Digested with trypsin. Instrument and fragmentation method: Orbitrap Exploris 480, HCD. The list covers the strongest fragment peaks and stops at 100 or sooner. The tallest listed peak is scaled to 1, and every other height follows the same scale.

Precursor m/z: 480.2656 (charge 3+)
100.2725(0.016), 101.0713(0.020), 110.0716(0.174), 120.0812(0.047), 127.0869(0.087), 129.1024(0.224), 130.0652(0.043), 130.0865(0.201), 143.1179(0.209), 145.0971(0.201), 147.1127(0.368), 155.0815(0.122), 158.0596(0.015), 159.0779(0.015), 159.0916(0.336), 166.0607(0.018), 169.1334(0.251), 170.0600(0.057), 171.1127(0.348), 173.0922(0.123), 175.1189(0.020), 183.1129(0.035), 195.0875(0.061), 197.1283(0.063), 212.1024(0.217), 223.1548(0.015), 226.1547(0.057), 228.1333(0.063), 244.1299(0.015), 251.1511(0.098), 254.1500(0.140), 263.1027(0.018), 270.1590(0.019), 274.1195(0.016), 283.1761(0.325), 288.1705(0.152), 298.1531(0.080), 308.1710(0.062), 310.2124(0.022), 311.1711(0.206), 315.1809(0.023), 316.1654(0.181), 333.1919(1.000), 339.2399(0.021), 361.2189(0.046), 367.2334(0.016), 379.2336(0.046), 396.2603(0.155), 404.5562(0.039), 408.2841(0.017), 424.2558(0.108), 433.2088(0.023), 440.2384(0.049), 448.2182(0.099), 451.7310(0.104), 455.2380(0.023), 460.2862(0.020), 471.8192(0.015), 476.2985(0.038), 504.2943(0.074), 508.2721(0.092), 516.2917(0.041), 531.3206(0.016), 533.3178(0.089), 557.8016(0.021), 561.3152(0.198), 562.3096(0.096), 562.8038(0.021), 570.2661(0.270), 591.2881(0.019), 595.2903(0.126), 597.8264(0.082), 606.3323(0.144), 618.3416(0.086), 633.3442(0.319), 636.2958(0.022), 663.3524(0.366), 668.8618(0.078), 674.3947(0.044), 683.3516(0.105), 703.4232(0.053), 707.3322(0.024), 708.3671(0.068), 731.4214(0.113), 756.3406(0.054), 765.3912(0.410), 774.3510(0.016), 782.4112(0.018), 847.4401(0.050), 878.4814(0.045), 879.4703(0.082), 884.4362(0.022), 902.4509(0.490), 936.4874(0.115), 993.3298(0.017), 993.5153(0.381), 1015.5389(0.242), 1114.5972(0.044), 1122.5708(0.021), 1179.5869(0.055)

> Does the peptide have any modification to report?
The answer is no.

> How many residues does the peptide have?
Residue count: 13.

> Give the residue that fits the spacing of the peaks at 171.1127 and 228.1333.
The distance between the peaks is 57.0206, which fits the residue mass of glycine (G), 57.0215.

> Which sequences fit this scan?
LGGPVLHGIFDWK (99%)

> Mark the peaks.
ion	m/z
imm. H	110.07
imm. F	120.08
int(GP-CO)	127.09
y1-H2O	129.10
y1-NH3	130.09
a2	143.12
y1	147.11
int(GP)	155.08
imm. W	159.09
int(PV-CO)	169.13
b2	171.11
int(HG)	195.09
int(PV)	197.13
int(GGP)	212.10
int(LH-CO)	223.15
b3	228.13
int(LH)	251.15
int(GPV)	254.15
int(FD)	263.10
int(LHG)	308.17
int(PVL)	310.21
int(GGPV)	311.17
y2-H2O	315.18
y2-NH3	316.17
y2	333.19
int(GPVL)	367.23
a5	396.26
y10^3	404.56
b5	424.26
int(GIFD)	433.21
y3	448.22
y7^2	451.73
int(HGIF)	455.24
int(PVLHG)	504.29
y8^2	508.27
y9^2	557.80
y4	595.29
y10-NH3^2	597.83
y10^2	606.33
y12^2	663.35
b7	674.39
a8	703.42
y5	708.37
b8	731.42
y6	765.39
y7-H2O	884.44
y7	902.45
y8	1015.54
y9	1114.60